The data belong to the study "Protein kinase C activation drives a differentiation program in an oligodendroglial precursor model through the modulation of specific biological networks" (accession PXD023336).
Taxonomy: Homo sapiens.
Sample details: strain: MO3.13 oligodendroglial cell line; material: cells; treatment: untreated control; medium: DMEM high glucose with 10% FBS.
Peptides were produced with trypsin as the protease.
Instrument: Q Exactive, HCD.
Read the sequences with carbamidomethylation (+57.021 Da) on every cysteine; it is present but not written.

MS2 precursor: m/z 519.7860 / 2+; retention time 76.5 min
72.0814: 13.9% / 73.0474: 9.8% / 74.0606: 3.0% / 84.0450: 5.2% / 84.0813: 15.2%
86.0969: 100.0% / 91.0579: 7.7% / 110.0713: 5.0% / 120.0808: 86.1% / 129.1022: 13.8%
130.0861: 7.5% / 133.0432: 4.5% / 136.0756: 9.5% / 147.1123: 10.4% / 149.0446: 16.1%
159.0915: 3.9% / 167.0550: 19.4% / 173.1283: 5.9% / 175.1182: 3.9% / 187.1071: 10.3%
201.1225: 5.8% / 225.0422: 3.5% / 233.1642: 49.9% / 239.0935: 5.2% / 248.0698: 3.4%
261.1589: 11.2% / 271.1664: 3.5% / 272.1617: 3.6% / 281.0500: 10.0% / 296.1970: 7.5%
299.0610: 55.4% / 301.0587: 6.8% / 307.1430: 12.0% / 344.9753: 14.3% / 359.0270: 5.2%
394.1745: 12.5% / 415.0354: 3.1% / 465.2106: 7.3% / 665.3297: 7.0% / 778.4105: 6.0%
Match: FILSLASCK, very strong
Modifications: only the fixed ones
Molecular formula: C47H79N11O13S
Calculated monoisotopic mass: 1037.5580 Da
Matched intensity: 62%
Backbone bonds with an ion: 6 of 8
Precursor neutral mass: 1037.557 Da
Peak identities: 84.0813 Imm-K-NH3, 86.0969 Imm-L/I, 120.0808 Imm-F, 129.1022 y1-H2O, 130.0861 y1-NH3, 133.0432 Imm-C(cam), 147.1123 y1, 173.1283 internal-LS-CO, 201.1225 internal-LS, 233.1642 a2, 248.0698 internal-SC, 261.1589 b2, 272.1617 internal-SLA, 307.1430 y2, 394.1745 y3, 465.2106 y4, 665.3297 y6, 778.4105 y7